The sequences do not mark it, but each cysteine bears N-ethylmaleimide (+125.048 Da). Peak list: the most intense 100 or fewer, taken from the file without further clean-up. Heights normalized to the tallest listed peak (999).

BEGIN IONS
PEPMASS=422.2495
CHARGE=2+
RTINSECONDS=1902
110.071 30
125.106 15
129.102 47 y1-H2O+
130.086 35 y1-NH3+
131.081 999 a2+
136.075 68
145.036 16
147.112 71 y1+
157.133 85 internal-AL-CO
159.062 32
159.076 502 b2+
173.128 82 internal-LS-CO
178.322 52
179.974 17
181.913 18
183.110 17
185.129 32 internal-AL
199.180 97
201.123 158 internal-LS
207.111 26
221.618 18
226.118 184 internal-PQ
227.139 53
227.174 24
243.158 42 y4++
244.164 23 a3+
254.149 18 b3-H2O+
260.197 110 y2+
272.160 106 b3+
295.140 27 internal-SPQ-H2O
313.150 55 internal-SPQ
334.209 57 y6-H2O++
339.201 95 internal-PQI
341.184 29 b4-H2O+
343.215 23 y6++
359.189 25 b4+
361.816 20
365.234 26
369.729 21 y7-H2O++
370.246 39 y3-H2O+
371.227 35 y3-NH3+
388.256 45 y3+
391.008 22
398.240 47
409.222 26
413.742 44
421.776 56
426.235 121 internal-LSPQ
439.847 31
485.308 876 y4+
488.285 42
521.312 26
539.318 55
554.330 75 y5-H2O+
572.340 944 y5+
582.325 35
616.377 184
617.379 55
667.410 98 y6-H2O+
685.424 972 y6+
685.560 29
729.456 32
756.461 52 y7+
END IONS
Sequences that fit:
1. SALSPQIK	very strong
Modified residues: none
Molecular formula: C37H66N10O12
Share of listed intensity explained: 83%
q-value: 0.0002
Neutral mass: 842.484 Da

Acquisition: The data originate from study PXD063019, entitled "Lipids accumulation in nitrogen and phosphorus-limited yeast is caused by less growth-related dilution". The study's record names Yarrowia lipolytica and Rhodotorula toruloides. Experimental condition: strain: IFO0880; material: cells; method: label-free data-dependent acquisition, Orbitrap Fusion Lumos. enzyme=trypsin. Fragment ions were generated by HCD.